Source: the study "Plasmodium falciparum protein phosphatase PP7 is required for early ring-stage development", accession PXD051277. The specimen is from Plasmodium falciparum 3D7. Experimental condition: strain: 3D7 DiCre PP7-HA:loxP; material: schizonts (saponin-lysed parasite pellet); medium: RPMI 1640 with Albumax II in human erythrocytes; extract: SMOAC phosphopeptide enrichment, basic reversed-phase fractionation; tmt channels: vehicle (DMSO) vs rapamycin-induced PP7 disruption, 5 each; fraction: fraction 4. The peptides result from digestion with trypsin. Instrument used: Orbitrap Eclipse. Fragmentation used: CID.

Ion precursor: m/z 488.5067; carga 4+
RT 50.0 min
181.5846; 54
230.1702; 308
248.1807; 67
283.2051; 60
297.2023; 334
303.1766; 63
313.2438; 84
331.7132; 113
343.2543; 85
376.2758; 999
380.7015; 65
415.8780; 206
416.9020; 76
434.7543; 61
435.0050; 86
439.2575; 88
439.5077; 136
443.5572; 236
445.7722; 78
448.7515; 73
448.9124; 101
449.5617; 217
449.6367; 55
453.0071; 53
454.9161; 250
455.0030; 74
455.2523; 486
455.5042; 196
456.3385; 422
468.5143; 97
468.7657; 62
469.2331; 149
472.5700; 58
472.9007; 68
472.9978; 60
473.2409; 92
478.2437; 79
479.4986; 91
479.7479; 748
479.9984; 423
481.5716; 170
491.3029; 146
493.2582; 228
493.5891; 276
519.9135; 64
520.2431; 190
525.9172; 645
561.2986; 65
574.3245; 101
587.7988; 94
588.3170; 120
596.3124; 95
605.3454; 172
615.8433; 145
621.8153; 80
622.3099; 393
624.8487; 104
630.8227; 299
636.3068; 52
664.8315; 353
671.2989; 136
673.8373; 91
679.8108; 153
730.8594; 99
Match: (tmt)-IIHS(ph)AREETNDK(tmt)
Estimated probability: 99%
Runners-up: none close
Precursor error: -0.0 ppm
Matched intensity: 48%
Backbone bonds with an ion: 8 of 11
Source protein: MATH and LRR domain-containing protein PFE0570w (PFE0570w, Q8I3Z1)
Neutral mass: 1949.998 Da
Peaks accounted for: 230.1702: tag ion; 297.2023: b3^2; 303.1766: y3^2; 331.7132: b4-H3PO4^2; 343.2543: b1; 376.2758: y1; 380.7015: b4^2; 415.8780: b8^3; 449.5617: b9^3; 456.3385: b2; 491.3029: y2; 525.9172: b11^3; 574.3245: b8-H3PO4^2; 587.7988: y8-NH3^2; 588.3170: y3-NH3; 596.3124: y8^2; 605.3454: y3; 624.8487: b9-H3PO4^2; 630.8227: y9-H3PO4^2; 664.8315: b9-H2O^2; 671.2989: y9-NH3^2; 673.8373: b9^2; 679.8108: y9^2; 730.8594: b10^2